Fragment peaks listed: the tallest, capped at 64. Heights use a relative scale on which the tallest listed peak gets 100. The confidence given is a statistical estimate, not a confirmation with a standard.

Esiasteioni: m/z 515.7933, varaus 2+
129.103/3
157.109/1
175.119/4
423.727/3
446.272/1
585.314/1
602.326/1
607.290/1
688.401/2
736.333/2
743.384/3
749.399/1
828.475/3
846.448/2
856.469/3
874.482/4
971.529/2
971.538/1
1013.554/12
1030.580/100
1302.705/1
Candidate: RWLESALR, probable
Mods: none
Formula: C46H75N15O12
Theoretical neutral mass: 1029.5720 Da
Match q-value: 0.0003
Measured neutral mass: 1029.572 Da
Marked peaks:
175.119: y(1)
446.272: y(4)
688.401: y(6)
874.482: y(7)
585.314: b(4)
743.384: b(6)
856.469: b(7)
157.109: y(1)-H2O
828.475: a(7)
1030.580: precursor

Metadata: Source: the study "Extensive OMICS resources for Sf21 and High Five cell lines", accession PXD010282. The study covers Spodoptera frugiperda and Trichoplusia ni. The protein sample was treated with trypsin for digestion. Where isotope peaks gave a fragment's charge, it was converted to its singly charged m/z.